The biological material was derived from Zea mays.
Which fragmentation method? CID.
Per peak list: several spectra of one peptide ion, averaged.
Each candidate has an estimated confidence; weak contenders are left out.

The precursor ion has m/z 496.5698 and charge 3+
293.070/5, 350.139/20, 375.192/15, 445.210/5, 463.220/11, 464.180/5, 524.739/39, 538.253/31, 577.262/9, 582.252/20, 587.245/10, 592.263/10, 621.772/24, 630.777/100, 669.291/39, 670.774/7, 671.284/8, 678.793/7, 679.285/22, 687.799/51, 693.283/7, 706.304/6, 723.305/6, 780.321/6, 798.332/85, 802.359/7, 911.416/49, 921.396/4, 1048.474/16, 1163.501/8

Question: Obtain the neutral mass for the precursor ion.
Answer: From (m/z − 1.00728) × 3 we get 1486.688 Da.

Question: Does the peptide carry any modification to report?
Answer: Modifications to report: none.

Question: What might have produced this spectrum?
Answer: INPDHIEMYAER
Confidence: high, 99%

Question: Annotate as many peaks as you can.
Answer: 630.777 -> y10++ | 798.332 -> y6+ | 687.799 -> y11++ | 911.416 -> y7+ | 524.739 -> y8++ | 669.291 -> y5+ | 538.253 -> y4+ | 621.772 -> y10-H2O++ | 679.285 -> y11-NH3++ | 582.252 -> y9++ | 350.139 -> internal PDH | 1048.474 -> y8+ | 375.192 -> y3+ | 463.220 -> internal PDHI | 592.263 -> internal PDHIE | 577.262 -> b5+ | 1163.501 -> y9+ | 802.359 -> b7-NH3+ | 678.793 -> y11-H2O++ | 780.321 -> y6-H2O+ | 723.305 -> internal PDHIEM | 464.180 -> internal NPDH

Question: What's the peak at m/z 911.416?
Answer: m/z 911.416 represents y7+, namely the last 7 residues (IEMYAER), charge 1+.

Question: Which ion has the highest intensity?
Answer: The identity of the m/z 630.777 peak is y10++: the last 10 residues (PDHIEMYAER), charge 2+.